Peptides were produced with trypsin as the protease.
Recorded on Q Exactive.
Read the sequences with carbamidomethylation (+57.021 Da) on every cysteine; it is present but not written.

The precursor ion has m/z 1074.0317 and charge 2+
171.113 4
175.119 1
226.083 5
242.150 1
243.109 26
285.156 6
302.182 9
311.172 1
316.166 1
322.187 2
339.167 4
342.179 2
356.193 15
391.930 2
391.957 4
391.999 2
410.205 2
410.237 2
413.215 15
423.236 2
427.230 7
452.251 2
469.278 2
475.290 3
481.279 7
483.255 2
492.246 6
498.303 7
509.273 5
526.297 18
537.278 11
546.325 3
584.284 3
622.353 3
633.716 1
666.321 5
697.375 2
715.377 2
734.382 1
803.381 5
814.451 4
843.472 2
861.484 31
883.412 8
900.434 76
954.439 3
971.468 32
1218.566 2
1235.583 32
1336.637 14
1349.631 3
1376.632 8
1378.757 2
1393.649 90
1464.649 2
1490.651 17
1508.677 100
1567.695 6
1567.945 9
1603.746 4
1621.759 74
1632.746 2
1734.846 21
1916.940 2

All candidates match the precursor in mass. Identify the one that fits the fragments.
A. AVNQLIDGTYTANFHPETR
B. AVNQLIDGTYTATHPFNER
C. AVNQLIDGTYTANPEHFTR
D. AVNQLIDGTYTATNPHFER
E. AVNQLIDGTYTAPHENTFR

E, namely AVNQLIDGTYTAPHENTFR. Per candidate, the matched b and y ions number 13 for A, 13 for B, 14 for C, 13 for D and 18 for E.

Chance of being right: 99%
Interpreted peaks: 175.119: y1; 322.187: y2; 423.236: y3; 537.278: y4; 666.321: y5; 803.381: y6; 900.434: y7; 971.468: y8; 1235.583: y10; 1336.637: y11; 1393.649: y12; 1508.677: y13; 1621.759: y14; 1734.846: y15; 171.113: b2; 285.156: b3; 413.215: b4; 526.297: b5; 883.412: y7-NH3; 954.439: y8-NH3; 1218.566: y10-NH3; 1376.632: y12-NH3; 1603.746: y14-H2O; 509.273: b5-NH3; 622.353: b6-NH3; 498.303: a5; 242.150: int(QL); 243.109: int(NQ); 342.179: int(VNQ); 356.193: int(NQL); 469.278: int(NQLI)